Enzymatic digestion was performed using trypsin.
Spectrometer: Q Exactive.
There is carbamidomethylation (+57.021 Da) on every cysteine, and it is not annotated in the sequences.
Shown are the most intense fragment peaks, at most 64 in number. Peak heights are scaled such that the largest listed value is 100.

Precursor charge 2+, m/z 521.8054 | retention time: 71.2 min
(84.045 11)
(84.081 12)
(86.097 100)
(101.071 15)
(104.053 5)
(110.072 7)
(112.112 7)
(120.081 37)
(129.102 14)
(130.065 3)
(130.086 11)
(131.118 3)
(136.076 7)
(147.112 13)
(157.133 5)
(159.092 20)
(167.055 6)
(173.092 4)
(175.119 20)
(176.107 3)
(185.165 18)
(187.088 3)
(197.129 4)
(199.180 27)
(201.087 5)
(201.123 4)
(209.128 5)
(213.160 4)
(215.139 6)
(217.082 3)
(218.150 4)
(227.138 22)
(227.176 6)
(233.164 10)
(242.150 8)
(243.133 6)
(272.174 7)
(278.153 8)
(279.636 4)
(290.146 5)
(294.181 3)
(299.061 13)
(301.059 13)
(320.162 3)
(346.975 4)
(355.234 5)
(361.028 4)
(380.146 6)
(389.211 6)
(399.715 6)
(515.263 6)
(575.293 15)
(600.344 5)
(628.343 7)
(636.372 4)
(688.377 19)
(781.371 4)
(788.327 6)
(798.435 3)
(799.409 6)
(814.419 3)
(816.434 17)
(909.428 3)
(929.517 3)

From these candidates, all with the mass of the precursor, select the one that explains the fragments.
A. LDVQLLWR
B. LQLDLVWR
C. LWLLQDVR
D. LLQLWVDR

Pick D, LLQLWVDR. Ion types: b and y; matched: 3 for A, 5 for B, 3 for C and 9 for D.

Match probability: 0.99
Peak labels: immonium Q-17 (84.045) | immonium L/I (86.097) | immonium Q (101.071) | immonium W (159.092) | y1 (175.119) | a2 (199.180) | b2 (227.176) | int(LQ) (242.150) | y4-17^2 (279.636) | y2 (290.146) | b3 (355.234) | y3 (389.211) | y6-18^2 (399.715) | y4 (575.293) | y5 (688.377) | y6-17 (799.409) | y6 (816.434) | y7 (929.517)